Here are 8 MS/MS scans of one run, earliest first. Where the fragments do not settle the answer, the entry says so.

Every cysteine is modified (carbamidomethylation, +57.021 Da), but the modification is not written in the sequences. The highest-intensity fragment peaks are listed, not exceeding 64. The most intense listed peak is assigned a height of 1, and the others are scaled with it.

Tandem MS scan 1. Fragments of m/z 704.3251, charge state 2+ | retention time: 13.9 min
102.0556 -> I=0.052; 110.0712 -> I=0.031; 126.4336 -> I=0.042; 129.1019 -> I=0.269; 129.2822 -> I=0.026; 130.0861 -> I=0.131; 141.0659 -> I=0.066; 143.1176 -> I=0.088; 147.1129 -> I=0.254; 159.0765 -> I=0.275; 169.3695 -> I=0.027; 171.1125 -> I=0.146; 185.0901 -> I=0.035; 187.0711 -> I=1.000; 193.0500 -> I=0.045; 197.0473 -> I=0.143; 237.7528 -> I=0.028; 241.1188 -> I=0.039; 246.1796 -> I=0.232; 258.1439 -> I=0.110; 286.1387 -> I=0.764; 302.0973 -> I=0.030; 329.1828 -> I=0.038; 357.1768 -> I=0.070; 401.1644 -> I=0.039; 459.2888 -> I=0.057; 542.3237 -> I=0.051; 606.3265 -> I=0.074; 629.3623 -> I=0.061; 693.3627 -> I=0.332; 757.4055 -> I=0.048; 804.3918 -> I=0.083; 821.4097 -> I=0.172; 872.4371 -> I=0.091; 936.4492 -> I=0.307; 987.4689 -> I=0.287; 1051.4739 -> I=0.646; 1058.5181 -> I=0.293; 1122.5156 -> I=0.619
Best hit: AVDEAM(ox)EEKNQK
Conf.: 20%
Next best: AVDAEM(ox)EEKNQK (confidence 10%)
Ion assignments, assuming the first:
147.1129 → y1
1122.5156 → y9
171.1125 → b2
286.1387 → b3
129.1019 → y1-H2O
130.0861 → y1-NH3
1058.5181 → y9-CH4SO
143.1176 → a2
258.1439 → a3
102.0556 → immonium E

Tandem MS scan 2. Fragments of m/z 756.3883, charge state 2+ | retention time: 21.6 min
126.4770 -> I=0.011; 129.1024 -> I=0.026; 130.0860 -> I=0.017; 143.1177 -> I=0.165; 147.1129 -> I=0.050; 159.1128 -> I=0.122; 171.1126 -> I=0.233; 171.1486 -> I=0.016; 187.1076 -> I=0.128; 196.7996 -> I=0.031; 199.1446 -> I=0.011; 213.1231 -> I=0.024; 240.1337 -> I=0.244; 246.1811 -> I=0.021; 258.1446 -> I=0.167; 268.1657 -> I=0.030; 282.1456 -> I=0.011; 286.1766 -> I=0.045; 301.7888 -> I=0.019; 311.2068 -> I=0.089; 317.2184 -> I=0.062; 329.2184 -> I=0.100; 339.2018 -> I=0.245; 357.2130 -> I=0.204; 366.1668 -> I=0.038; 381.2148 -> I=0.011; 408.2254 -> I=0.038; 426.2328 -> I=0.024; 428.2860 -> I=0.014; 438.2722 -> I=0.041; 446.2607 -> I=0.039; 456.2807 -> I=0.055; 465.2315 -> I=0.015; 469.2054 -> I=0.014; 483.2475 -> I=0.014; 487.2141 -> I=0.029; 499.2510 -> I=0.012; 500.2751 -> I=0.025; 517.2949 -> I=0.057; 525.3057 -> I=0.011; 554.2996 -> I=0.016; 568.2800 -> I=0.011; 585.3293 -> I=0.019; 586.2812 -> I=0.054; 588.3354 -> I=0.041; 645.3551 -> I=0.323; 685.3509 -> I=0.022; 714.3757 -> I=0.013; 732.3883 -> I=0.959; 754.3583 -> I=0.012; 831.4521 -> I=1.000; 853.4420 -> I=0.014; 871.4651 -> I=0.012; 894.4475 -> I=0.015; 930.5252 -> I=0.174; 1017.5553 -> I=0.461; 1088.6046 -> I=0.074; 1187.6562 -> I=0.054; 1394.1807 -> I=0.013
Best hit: unidentified

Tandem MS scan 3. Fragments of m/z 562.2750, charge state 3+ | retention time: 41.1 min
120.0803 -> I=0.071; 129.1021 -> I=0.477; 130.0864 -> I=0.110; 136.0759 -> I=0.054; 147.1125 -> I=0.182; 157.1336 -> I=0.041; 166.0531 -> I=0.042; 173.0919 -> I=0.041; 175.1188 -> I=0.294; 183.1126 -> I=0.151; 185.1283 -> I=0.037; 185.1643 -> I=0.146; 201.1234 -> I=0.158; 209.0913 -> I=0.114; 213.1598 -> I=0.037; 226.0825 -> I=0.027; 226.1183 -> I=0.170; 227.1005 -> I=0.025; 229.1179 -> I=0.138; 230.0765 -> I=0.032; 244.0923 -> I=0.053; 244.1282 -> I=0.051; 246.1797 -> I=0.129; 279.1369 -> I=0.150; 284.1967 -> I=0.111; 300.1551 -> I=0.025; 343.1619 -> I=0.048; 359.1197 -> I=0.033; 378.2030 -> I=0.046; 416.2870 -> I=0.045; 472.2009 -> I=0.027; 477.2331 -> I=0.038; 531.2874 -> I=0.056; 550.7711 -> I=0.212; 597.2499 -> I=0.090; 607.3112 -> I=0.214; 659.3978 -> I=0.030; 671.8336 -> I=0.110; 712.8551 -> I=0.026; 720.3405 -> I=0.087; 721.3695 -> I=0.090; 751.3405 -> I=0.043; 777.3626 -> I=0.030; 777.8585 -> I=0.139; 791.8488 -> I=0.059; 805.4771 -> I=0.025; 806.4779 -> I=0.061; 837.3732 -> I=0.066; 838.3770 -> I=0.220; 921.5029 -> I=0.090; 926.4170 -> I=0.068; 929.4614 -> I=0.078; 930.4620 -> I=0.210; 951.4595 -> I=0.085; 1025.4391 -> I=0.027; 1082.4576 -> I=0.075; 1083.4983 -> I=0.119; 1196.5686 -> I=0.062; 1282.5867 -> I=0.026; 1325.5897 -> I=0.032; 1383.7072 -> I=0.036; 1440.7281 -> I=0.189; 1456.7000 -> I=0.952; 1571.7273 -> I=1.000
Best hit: none found

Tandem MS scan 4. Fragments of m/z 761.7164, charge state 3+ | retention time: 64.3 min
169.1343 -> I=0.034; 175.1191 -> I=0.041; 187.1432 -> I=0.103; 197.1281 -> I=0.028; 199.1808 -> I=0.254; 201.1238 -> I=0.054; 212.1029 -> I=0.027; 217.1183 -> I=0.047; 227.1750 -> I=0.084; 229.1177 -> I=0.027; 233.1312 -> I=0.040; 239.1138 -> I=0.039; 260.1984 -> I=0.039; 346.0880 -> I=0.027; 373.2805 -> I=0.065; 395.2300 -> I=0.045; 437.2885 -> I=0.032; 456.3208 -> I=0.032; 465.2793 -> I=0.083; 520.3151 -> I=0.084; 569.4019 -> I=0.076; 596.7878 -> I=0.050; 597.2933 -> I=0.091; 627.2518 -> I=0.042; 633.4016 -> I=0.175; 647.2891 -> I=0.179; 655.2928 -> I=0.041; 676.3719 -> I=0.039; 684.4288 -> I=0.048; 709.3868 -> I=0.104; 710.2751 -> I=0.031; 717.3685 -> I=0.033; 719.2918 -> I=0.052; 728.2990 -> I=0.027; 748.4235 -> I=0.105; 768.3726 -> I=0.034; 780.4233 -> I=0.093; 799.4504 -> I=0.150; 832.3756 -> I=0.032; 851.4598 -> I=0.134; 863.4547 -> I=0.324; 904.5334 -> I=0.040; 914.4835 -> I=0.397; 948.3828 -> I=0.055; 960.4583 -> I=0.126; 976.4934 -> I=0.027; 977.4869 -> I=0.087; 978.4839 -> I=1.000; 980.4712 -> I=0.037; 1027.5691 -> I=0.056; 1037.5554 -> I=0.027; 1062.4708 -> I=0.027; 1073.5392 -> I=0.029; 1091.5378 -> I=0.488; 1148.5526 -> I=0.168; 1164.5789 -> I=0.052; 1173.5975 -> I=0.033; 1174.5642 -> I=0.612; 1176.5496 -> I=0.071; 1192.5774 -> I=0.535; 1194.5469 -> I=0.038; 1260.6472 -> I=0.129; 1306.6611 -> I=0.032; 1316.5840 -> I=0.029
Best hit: CNVGASASGVETLSVAAGGTVTFK
Conf.: 60%
Ion assignments:
395.2300 → y3
709.3868 → y7
780.4233 → y8
851.4598 → y9
1037.5554 → y11
1316.5840 → b14-NH3

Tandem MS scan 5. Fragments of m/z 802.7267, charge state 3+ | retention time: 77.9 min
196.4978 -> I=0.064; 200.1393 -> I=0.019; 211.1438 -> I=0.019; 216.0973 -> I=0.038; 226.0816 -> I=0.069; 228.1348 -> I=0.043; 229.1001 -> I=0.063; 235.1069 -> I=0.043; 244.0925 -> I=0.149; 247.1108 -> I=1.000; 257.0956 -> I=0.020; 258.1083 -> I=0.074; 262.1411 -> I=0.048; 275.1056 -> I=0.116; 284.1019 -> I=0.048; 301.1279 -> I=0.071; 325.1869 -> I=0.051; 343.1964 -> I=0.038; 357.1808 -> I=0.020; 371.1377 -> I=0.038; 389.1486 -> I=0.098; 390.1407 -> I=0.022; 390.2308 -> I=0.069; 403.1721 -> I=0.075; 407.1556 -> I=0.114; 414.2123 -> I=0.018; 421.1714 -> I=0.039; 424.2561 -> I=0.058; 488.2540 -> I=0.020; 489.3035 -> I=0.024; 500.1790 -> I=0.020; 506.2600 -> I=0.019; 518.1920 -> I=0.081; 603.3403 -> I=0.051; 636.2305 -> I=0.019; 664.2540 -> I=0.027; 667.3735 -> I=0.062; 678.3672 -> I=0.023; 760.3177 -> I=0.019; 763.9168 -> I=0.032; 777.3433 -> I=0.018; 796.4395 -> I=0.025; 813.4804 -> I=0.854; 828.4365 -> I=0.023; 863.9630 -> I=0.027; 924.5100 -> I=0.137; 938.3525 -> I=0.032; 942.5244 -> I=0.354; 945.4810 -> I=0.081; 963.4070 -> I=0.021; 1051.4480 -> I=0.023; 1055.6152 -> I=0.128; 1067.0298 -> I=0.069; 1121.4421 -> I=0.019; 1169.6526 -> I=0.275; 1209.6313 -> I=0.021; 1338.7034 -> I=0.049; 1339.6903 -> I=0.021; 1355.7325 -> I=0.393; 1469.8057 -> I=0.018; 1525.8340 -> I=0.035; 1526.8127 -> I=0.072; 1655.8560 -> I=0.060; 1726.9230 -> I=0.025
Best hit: unidentified

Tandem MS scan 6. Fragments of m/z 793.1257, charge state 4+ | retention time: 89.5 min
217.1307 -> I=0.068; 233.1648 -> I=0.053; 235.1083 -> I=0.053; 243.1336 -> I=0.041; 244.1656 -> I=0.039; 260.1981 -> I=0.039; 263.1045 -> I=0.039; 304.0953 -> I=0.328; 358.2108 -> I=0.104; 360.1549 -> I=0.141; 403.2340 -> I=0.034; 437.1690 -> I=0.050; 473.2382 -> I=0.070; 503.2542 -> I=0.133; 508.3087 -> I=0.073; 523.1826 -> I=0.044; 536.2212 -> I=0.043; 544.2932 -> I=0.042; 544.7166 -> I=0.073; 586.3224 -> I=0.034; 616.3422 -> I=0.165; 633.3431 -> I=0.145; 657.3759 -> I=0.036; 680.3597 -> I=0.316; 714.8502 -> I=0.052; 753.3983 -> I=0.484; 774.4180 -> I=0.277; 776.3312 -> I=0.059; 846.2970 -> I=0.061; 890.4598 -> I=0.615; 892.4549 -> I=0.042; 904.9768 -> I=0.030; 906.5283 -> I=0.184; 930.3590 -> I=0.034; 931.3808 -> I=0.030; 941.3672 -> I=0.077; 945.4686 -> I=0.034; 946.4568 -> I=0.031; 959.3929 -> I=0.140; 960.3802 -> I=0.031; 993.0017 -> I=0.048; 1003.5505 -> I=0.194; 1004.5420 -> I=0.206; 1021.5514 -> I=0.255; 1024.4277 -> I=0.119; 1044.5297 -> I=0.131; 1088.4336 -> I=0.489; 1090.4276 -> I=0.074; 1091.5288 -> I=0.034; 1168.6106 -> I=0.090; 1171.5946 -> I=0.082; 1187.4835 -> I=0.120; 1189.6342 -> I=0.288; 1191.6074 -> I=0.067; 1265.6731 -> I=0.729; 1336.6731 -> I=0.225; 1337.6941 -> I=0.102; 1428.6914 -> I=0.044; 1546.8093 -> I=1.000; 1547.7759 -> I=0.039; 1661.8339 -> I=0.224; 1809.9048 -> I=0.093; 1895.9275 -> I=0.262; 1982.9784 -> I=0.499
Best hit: no reliable match

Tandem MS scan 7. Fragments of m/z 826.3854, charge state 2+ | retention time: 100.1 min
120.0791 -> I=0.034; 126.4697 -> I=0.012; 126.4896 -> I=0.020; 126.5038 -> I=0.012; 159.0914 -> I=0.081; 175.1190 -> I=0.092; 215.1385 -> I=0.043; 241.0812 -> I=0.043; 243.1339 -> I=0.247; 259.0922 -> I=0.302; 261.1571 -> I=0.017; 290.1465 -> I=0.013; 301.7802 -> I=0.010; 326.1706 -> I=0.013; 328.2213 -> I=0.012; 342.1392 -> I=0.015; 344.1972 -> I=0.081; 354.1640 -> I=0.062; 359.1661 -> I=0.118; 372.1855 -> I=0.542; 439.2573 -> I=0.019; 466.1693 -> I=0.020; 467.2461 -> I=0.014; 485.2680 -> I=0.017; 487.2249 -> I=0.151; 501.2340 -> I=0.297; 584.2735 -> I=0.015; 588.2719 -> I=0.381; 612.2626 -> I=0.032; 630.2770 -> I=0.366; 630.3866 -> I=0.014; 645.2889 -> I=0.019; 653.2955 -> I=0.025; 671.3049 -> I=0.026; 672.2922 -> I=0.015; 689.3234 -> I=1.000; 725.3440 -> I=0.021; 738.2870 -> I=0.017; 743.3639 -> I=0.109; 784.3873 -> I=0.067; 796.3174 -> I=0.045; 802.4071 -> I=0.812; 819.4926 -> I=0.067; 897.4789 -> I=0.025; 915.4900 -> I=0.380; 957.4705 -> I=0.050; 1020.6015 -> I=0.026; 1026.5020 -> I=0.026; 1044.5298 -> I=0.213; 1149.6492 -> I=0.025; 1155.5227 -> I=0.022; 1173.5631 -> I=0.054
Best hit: unassigned

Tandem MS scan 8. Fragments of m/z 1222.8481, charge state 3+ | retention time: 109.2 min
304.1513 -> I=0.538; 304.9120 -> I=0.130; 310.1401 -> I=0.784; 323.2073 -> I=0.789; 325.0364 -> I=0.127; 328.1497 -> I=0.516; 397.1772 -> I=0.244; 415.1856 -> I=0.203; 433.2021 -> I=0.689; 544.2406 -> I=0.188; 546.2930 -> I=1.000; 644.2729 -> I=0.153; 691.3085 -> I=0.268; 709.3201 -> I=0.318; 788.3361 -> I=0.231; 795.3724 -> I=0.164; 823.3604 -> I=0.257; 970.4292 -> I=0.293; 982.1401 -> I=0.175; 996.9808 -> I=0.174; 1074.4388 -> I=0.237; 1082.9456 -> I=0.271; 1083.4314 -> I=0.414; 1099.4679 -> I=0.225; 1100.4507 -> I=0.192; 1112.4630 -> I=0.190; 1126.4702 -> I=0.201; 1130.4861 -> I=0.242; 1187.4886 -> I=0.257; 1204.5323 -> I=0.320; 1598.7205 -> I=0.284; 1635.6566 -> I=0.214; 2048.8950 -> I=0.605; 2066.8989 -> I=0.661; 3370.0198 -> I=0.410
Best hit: unknown

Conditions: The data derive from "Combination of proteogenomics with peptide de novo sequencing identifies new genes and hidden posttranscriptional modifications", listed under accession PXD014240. Sample species: Sordaria macrospora. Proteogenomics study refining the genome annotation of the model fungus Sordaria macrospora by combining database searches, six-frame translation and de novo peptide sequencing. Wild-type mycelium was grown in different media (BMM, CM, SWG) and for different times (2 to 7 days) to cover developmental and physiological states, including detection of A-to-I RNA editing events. The sample: strain: R19027 (wild type); genotype: wild type; genome: PRJNA391581; material: mycelium; time: 7 days; medium: BMM liquid medium; method: trypsin digestion, pH 8. Proteolysis: trypsin.